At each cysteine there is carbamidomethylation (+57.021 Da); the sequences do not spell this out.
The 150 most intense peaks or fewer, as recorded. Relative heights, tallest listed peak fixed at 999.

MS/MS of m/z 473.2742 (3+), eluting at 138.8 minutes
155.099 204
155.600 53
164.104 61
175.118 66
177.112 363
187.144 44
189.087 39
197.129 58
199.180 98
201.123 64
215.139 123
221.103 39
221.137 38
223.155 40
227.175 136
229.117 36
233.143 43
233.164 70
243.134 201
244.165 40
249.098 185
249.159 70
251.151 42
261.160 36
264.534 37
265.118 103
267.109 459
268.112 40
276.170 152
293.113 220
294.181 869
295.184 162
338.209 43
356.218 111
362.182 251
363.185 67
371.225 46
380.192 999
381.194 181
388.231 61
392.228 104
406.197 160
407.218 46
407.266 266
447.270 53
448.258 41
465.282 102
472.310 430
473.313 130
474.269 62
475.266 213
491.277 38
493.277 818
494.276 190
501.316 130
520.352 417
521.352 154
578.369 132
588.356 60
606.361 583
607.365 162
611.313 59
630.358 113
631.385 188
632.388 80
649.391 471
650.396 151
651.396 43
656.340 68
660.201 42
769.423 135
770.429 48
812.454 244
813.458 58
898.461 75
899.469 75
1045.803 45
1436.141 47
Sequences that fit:
1. EHLLLYELIFK, near certain
Modifications: none
Formula: C70H108N14O17
Monoisotopic mass: 1416.8017 Da
Error: -0.6 ppm
Matched intensity: 77%
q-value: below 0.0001
Neutral mass: 1416.801 Da
Order not shown by the fragments: E1-H2, F10-K11
Matched peaks:
199.180  LL-CO internal
215.139  EL-CO internal
223.155  HL-CO internal
227.175  LL internal
233.164  IF-CO internal
243.134  EL internal
249.098  b2-H2O
251.151  HL internal
261.160  IF internal
265.118  YE-CO internal
267.109  b2
268.112  b2 M+1
276.170  y2-H2O
293.113  YE internal
294.181  y2
295.184  y2 M+1
338.209  ELI-H2O internal
356.218  ELI internal
362.182  b3-H2O
363.185  b3-H2O M+1
380.192  b3
381.194  b3 M+1
406.197  LYE internal
407.266  y3
465.282  a4
475.266  b4-H2O
493.277  b4
494.276  b4 M+1
520.352  y4
521.352  y4 M+1
578.369  a5
606.361  b5
607.365  b5 M+1
631.385  y5-H2O
632.388  y5-H2O M+1
649.391  y5
650.396  y5 M+1
651.396  y5 M+2
769.423  b6
770.429  b6 M+1
812.454  y6
813.458  y6 M+1
898.461  b7
899.469  b7 M+1

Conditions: The sample was obtained from Aquifex aeolicus. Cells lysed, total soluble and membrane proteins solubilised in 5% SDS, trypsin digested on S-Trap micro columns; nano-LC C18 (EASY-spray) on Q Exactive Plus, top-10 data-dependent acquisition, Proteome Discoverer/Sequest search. Cleaved with trypsin. Fragmentation used: HCD.